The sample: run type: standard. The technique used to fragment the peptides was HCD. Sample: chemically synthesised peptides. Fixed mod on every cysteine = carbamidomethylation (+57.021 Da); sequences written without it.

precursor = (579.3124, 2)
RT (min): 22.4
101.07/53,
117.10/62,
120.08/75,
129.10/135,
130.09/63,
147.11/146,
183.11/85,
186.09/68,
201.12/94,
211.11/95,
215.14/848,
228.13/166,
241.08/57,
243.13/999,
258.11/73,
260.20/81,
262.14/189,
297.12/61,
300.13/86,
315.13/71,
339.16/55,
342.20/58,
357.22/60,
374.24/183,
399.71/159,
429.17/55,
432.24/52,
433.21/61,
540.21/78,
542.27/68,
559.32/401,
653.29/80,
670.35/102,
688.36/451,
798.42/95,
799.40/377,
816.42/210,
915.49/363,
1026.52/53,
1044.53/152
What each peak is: y1 +K at 147.11; y2 +L at 260.20; y3 +N at 374.24; y5 +GQ at 559.32; y6 +E at 688.36; y7 +Q at 816.42; y8 +V at 915.49; y9 +E at 1044.53; b2 +IE at 243.13; b3 +V at 342.20; y1-H2O at 129.10; y1-NH3 at 130.09; y6-H2O at 670.35; y7-H2O at 798.42; y7-NH3 at 799.40; y7-H2O 2+ at 399.71; y9-H2O at 1026.52; a2 at 215.14; internal-GQ at 186.09; internal-VQ at 228.13; internal-QE at 258.11; internal-QEG-H2O at 297.12; internal-GQN at 300.13; internal-QEG at 315.13; imm Q at 101.07
Peptide call: IEVQEGQNLK, probability 99%
Theoretical neutral mass: 1156.6088 Da | Precursor error: +1.2 ppm | Explained intensity: 82% | Precursor neutral mass: 1156.610 Da | Residues the ladder does not order: G6-Q7